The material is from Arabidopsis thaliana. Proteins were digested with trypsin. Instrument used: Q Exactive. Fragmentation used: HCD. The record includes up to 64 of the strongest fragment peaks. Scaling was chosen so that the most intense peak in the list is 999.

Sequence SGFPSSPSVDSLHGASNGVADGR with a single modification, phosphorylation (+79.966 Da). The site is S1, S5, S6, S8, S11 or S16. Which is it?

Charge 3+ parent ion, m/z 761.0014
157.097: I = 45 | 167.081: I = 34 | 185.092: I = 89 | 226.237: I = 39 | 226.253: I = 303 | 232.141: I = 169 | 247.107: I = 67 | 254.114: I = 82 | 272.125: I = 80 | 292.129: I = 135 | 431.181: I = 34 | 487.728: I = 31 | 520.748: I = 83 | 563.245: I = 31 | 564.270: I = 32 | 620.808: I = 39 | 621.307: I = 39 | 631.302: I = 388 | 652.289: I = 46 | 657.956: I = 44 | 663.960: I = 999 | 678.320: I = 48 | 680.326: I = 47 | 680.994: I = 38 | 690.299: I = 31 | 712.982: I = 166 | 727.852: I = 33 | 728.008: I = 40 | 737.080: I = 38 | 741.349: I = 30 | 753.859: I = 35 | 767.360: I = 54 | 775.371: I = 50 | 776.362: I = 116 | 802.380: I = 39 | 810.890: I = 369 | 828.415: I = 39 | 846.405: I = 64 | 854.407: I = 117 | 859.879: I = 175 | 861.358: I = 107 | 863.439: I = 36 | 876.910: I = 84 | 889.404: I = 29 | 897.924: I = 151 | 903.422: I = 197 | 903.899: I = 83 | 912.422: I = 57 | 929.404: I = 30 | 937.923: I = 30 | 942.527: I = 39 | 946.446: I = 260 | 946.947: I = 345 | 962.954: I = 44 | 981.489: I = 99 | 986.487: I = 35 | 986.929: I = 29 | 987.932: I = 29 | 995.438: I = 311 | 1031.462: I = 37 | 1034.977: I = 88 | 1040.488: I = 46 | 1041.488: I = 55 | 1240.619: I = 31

site: S8 | peptide: SGFPSSPS[Phospho]VDSLHGASNGVADGR. Judged by b6 at 563.245 and y17++ at 859.879, the fit is to S8 and not to S6. Localization to S8 is in line with b6 at 563.245 and y17++ at 859.879; localization to S5 is not. y13++ at 620.808, y14++ at 678.320 and y15++ at 727.852: consistent with S8, not with S11.

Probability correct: 99%
Fragment matches: 663.960 = y20+++, 810.890 = y17-H3PO4++, 946.947 = y20-H3PO4++ isotope, 995.438 = y20++, 946.446 = y20-H3PO4++, 903.422 = y10, 859.879 = y17++, 232.141 = y2, 712.982 = y21+++, 897.924 = y19-H3PO4++, 292.129 = b3, 854.407 = y18-H3PO4++, 520.748 = y11++, 254.114 = PSS-H2O internal, 272.125 = PSS internal, 846.405 = y9, 1041.488 = y11 isotope, 775.371 = y8, 678.320 = y14++, 1040.488 = y11, 621.307 = y13++ isotope, 620.808 = y13++, 727.852 = y15++, 563.245 = b6, 986.929 = y20-NH3++